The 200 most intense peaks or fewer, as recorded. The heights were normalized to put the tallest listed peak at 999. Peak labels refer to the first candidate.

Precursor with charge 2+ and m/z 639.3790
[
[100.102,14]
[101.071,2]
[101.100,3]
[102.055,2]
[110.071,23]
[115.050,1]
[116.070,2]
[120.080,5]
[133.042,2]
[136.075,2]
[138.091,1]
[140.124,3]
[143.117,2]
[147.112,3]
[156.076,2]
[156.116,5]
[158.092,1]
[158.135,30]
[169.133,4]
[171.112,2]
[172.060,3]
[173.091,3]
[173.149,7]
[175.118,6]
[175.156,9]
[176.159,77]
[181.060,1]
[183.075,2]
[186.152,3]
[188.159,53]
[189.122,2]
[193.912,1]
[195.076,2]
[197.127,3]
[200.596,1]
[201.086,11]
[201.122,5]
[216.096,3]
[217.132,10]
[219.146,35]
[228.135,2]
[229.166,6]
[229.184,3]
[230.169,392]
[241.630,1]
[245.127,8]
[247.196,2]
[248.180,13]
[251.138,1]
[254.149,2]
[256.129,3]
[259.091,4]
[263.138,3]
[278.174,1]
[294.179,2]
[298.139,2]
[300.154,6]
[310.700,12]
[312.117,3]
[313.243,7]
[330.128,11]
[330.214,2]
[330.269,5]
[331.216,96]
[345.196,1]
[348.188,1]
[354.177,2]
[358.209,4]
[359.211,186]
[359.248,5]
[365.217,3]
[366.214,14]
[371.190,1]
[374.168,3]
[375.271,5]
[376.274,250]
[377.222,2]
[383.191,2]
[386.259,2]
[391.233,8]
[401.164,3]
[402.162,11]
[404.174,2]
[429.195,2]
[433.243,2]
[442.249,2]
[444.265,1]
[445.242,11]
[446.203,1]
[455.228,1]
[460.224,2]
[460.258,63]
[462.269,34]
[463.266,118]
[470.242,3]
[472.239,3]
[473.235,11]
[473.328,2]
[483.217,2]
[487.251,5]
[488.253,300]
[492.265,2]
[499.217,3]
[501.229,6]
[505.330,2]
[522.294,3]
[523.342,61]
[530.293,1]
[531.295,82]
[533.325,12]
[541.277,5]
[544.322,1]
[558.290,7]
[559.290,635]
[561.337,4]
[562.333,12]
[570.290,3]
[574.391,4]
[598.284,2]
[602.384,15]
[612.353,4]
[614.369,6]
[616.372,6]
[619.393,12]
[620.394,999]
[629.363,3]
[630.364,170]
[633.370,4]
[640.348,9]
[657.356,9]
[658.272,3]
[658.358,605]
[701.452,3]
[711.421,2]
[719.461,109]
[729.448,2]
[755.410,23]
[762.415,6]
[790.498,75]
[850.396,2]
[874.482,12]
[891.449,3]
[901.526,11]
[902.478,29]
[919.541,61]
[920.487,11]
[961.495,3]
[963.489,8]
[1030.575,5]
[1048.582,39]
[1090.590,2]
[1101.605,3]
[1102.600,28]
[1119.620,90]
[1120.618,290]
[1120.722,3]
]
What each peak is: 102.055 immonium E | 120.080 immonium F | 143.117 internal-AV-28 | 169.133 internal-VP-28 | 171.112 internal-AV | 173.091 internal-EA-28 | 183.075 internal-EA-18 | 197.127 internal-VP | 201.086 internal-EA | 217.132 internal-PF-28 | 230.169 whole tag | 245.127 internal-PF | 300.154 internal-EAV | 331.216 a1 | 359.211 b1 | 359.248 y1-17 | 376.274 y1 | 460.258 a2 | 470.242 b2-18 | 488.253 b2 | 505.330 y2-18 | 523.342 y2 | 531.295 a3 | 541.277 b3-18 | 559.290 b3 | 602.384 y3-18 | 620.394 y3 | 630.364 parent-18^2 | 658.358 b4 | 701.452 y4-18 | 719.461 y4 | 755.410 b5 | 790.498 y5 | 874.482 a6 | 901.526 y6-18 | 902.478 b6 | 919.541 y6
Peptide matches:
1. [TMT6plex]-EEAVPFK[TMT6plex]	0.99
Modified residues: a TMT 6/10/11-plex tag on the N-terminus and a TMT 6/10/11-plex tag on K7
Chemical formula: C54[13C]8H98N10[15N]2O16
Monoisotopic mass: 1276.7433 Da
Mass error: +0.1 ppm
Share of listed intensity explained: 77%
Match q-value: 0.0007
From protein: Tropomodulin (NEMVEDRAFT_v1g102755, A7S397)
Observed mass: 1276.743 Da
Residues the ladder does not order: none

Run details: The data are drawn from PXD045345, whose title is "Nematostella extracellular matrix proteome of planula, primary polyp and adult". The sample material stems from Nematostella vectensis. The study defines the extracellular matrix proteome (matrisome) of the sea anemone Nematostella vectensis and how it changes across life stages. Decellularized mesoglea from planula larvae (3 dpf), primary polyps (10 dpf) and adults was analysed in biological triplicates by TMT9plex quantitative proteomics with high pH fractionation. Sample details: material: decellularized mesoglea (extracellular matrix). Protein digestion was performed with trypsin. MS instrument: Q Exactive.